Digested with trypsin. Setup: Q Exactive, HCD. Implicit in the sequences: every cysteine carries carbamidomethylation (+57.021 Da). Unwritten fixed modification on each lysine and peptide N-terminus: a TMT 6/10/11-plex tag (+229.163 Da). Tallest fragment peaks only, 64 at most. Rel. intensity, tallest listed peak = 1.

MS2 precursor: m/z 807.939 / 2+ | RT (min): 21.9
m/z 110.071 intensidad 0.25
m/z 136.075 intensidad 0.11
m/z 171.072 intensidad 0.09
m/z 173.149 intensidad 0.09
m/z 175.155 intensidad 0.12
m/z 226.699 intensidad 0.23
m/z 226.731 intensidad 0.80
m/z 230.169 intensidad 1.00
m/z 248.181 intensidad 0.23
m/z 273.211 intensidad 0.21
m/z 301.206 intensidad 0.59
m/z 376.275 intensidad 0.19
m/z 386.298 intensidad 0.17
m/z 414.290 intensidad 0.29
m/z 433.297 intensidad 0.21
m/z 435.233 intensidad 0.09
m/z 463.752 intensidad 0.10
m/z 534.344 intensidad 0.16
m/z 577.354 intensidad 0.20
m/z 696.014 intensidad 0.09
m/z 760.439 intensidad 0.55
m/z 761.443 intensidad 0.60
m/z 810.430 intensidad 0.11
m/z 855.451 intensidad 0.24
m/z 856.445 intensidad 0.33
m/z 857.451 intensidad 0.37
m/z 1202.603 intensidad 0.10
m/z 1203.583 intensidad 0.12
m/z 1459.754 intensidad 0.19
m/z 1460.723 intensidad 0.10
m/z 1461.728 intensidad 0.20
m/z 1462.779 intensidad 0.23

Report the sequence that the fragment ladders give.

Given a precursor m/z of 807.939 and a charge of 2+, the neutral mass equals 1613.863 Da.

y series | from C-terminus | start H2O + H+ (19.018):
y1 376.275: +357.257 = K(+229.16)
y2 433.297: +57.022 = G
y3 534.344: +101.047 = T
y5 760.439: +226.095 = a gap consistent with E + P
Gap between the last y ion and the whole peptide (MH+): 854.43 = a gap (residues unknown)

b series read N-terminus first; origin at a proton (1.007):
b1 301.206: +300.199 = A with the terminal +229.16
b2 414.290: +113.084 = L/I
b3 577.354: +163.064 = Y
b5 855.451: +278.097 = a gap consistent with D + Y, or F + M

These singly charged ions give only part of the sequence: ALY<278.097><226.095>TGK. L = Leu or Ile.

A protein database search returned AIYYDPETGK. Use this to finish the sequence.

278.097 Da is YD, whose residues add up to 278.090.
226.095 Da is PE, whose residues add up to 226.095.
Peptide mass: 1613.871 Da (calculated).

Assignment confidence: 99%
Fragment assignments: 136.08 = Imm-Y | 230.17 = whole tag | 273.21 = a1 | 301.21 = b1 | 376.28 = y1 | 386.30 = a2 | 414.29 = b2 | 433.30 = y2 | 534.34 = y3 | 577.35 = b3 | 760.44 = y5 | 855.45 = b5 | 857.45 = y6-H2O